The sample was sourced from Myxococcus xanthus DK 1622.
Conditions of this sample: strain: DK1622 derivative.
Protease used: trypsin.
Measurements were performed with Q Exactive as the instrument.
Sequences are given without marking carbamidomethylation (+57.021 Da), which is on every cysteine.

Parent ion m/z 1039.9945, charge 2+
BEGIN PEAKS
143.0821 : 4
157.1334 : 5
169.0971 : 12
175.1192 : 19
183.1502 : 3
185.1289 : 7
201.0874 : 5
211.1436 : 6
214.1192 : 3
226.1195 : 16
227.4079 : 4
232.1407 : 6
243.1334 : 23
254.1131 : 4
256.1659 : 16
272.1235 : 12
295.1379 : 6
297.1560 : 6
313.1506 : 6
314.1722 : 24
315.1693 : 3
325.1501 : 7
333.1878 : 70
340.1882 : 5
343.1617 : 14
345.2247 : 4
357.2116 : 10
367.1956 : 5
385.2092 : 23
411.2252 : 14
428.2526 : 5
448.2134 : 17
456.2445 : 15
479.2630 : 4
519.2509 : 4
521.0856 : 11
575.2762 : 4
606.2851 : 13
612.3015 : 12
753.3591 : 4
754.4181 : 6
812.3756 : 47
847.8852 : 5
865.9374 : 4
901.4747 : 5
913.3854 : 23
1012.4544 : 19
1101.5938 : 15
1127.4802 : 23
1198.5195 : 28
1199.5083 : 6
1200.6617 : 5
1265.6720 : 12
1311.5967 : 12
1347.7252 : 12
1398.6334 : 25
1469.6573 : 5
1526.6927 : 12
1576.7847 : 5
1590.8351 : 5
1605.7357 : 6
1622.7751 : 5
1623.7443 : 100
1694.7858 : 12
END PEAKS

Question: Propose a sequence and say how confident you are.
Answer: {"AALEAPGASLADVCFSAN[Deamidated]TGR": 0.99}

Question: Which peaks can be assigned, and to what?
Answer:
| m/z | ion |
|---|---|
| 143.0821 | b_2 |
| 157.1334 | internal AL-CO |
| 169.0971 | internal AP |
| 175.1192 | y_1 |
| 185.1289 | internal AL |
| 201.0874 | internal EA |
| 226.1195 | internal APG |
| 232.1407 | y_2 |
| 243.1334 | internal LE |
| 256.1659 | b_3 |
| 297.1560 | internal APGA |
| 313.1506 | internal PGAS |
| 314.1722 | internal ALE |
| 333.1878 | y_3 |
| 357.2116 | a_4 |
| 367.1956 | b_4-H2O |
| 385.2092 | b_4 |
| 411.2252 | internal LEAP |
| 428.2526 | a_5 |
| 448.2134 | y_4 |
| 456.2445 | b_5 |
| 519.2509 | y_5 |
| 606.2851 | y_6 |
| 753.3591 | y_7 |
| 812.3756 | y_16++ |
| 913.3854 | y_8 |
| 1012.4544 | y_9 |
| 1127.4802 | y_10 |
| 1198.5195 | y_11 |
| 1311.5967 | y_12 |
| 1398.6334 | y_13 |
| 1469.6573 | y_14 |
| 1526.6927 | y_15 |
| 1605.7357 | y_16-H2O |
| 1623.7443 | y_16 |
| 1694.7858 | y_17 |

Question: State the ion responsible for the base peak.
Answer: The signal at m/z 1623.7443 corresponds to y_16, namely the last 16 residues (PGASLADVCFSANTGR), charge 1+.

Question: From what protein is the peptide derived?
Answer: Non-ribosomal peptide synthase/polyketide synthase (MXAN_4299, Q1D4E9), residues 1613 to 1633.

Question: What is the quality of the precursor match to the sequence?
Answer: Referenced to the computed m/z of 1039.9942, the error is +0.3 ppm.

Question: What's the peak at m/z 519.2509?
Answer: At m/z 519.2509: y_5, corresponding to the last 5 residues (ANTGR), charge 1+.